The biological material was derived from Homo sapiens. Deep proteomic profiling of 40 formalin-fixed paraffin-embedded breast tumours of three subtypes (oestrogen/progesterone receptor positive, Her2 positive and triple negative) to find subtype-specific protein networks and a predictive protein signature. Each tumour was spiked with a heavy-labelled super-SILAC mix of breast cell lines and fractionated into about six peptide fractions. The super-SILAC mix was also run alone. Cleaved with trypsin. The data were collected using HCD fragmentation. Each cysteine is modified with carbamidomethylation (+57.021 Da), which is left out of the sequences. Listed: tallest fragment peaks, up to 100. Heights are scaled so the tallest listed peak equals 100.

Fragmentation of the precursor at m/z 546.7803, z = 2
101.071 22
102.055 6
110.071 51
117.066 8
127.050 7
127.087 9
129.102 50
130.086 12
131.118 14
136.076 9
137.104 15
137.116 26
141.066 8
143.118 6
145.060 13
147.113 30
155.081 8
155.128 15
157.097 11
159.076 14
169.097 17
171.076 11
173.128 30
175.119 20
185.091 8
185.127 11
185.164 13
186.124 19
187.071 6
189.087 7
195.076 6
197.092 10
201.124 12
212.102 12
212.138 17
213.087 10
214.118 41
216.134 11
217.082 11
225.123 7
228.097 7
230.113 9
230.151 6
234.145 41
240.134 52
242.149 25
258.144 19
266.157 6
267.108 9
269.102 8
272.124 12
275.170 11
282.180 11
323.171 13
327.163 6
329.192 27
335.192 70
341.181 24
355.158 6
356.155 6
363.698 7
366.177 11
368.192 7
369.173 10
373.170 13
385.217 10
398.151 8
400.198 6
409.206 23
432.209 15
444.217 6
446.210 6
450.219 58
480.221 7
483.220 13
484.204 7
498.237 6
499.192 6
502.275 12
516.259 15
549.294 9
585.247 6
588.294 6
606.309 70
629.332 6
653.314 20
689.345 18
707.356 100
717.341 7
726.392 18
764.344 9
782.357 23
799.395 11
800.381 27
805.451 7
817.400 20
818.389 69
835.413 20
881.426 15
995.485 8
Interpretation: GSIQTGVDTSK - low, 55% or GTVQTGVDTSK - low, 45%
What each peak is under the best match: y1 = 147.113, y2 = 234.145, y3 = 335.192, y4 = 450.219, y6 = 606.309, y7 = 707.356, y8 = 835.413, b2 = 145.060, b3 = 258.144, y1-H2O = 129.102, y1-NH3 = 130.086, y2-H2O = 216.134, y4-H2O = 432.209, y6-H2O = 588.294, y7-H2O = 689.345, y8-H2O = 817.400, y8-NH3 = 818.389, y8-H2O²⁺ = 409.206, b2-H2O = 127.050, b3-H2O = 240.134, b4-H2O = 368.192, b4-NH3 = 369.173, a2 = 117.066, a3 = 230.151, int. TG-H2O = 141.066, int. GV = 157.097, int. TG = 159.076, int. TS-H2O = 171.076, int. SI-CO = 173.128, int. TS = 189.087, int. SI = 201.124, int. QT-H2O = 212.102, int. DT = 217.082, int. QT = 230.113, int. IQ = 242.149, int. GVD = 272.124, int. TGVD = 373.170, imm. Q = 101.071